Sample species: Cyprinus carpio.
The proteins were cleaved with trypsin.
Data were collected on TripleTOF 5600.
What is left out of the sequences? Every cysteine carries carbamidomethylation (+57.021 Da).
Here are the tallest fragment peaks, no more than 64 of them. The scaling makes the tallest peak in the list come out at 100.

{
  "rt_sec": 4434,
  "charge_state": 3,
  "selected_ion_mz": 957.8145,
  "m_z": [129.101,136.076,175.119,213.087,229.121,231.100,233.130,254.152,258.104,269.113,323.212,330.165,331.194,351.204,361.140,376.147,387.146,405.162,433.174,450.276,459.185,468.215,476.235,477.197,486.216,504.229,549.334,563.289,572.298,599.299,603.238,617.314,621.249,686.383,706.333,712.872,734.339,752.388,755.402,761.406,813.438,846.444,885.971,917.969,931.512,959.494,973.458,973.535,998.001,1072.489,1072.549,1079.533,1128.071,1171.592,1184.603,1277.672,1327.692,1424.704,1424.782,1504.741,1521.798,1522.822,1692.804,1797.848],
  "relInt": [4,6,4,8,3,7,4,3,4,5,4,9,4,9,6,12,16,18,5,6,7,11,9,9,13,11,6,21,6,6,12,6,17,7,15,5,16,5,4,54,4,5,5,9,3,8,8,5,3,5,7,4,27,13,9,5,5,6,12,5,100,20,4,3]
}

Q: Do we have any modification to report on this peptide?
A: No modifications to list.

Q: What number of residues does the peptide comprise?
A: Residues: 26.

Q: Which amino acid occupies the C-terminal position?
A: Arginine [R].

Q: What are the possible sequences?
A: SSTEVLPYDTSGIPPGVVVCHLPQYR, high, 99%

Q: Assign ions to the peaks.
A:
imm(Y)	136.076
y1	175.119
int. PGV	254.152
b3-18	258.104
int. TEV	330.165
int. PPGV	351.204
int. PYD	376.147
b4-18	387.146
b4	405.162
a5	476.235
int. PYDT	477.197
b5-18	486.216
b5	504.229
y4	563.289
b6-18	599.299
b6	617.314
int. PYDTSG	621.249
y12(2+)	712.872
y13(2+)	761.406
y6	813.438
y15(2+)	846.444
y7	973.458
y18(2+)	998.001
y8	1072.549
y19(2+)	1079.533
y20(2+)	1128.071
y9	1171.592
y21(2+)	1184.603
y11	1327.692
y13	1521.798